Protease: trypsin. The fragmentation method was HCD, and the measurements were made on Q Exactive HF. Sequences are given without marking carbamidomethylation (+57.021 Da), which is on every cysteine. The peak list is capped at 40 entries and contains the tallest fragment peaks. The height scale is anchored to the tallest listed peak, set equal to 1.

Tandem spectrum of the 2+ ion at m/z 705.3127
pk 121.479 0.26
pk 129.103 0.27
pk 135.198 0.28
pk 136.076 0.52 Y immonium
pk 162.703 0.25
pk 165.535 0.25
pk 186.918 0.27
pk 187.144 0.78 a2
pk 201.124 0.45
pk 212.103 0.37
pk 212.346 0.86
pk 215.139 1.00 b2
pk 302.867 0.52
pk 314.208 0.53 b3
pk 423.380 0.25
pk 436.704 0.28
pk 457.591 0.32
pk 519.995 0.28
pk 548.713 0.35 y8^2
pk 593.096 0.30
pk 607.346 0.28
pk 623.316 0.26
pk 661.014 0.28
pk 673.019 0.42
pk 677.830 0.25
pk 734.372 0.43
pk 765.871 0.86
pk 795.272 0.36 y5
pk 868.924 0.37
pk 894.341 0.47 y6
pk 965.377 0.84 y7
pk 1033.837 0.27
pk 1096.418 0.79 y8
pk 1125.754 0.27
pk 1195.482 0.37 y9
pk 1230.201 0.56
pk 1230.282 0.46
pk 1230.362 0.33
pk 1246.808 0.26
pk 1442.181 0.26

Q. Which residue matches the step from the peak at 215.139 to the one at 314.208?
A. Here the gap is 99.069, a match for valine (V) with its residue mass of 99.068.

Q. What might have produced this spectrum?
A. TLVMAVY(ph)DFDR - secure